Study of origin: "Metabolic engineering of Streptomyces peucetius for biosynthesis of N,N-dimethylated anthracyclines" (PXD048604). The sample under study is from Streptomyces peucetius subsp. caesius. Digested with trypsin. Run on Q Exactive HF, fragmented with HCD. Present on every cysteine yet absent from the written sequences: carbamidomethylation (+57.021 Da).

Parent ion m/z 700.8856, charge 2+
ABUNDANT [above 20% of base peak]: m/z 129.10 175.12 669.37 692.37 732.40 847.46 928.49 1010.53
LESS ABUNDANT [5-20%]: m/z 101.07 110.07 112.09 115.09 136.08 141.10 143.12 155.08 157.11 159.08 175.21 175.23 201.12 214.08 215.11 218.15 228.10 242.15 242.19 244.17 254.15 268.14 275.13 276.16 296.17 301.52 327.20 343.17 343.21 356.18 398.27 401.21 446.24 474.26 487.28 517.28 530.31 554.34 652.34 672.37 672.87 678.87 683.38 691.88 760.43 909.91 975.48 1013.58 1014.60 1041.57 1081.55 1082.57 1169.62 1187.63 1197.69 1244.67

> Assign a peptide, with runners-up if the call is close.
RGVLQDTTGIQRG (confident)

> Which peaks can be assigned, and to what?
immonium Q at 101.07 | immonium R-17 at 112.09 | y2-17 at 215.11 | b3-17 at 296.17 | y3-17 at 343.17 | y5 at 530.31 | b5 at 554.34 | b6-17 at 652.34 | b6 at 669.37 | precursor-18(2+) at 691.88 | precursor-17(2+) at 692.37 | y7 at 732.40 | b9 at 928.49 | y9 at 975.48 | b10 at 1041.57 | b11 at 1169.62 | y11 at 1187.63 | y12 at 1244.67

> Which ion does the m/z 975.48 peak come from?
Ion: y9. m/z: 975.48. Corresponds to the last 9 residues (QDTTGIQRG), charge 1+.